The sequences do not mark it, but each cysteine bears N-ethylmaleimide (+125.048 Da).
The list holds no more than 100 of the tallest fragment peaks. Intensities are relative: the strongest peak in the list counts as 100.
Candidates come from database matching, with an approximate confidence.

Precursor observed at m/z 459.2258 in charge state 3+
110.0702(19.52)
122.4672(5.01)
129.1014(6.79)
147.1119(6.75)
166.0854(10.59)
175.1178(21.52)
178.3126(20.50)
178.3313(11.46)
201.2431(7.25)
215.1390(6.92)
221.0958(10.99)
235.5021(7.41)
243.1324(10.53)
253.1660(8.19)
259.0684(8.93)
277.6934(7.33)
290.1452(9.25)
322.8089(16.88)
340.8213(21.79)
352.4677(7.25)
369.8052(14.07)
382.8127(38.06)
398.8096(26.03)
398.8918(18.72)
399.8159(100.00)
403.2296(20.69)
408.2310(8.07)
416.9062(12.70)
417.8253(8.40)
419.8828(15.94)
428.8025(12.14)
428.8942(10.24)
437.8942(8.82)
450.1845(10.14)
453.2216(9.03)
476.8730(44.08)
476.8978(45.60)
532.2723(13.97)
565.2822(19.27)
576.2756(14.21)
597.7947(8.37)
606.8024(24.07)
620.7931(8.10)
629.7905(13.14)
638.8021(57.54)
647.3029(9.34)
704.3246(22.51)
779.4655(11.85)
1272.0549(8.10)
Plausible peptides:
1) VM(+15.99)RPATGDELDR	0.99
PTMs: oxidation on M2
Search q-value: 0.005
Order not shown by the fragments: R3-T6
Identified fragments:
y1 175.1178
y2 290.1452
y3 403.2296
y4 532.2723
y5 647.3029
y6 704.3246
y10 2+ 565.2822
y11 2+ 638.8021
y11-CH4SO 2+ 606.8024
y11-H2O 2+ 629.7905
prec-CH4SO 3+ 437.8942
prec-H2O 3+ 453.2216

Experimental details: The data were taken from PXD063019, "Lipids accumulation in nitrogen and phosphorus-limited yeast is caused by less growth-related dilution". Species listed for the study: Yarrowia lipolytica and Rhodotorula toruloides. Conditions of this sample: strain: IFO0880; material: cells; method: label-free data-dependent acquisition, Orbitrap Fusion Lumos. Digestion of the proteins employed trypsin. Peptide fragmentation: HCD.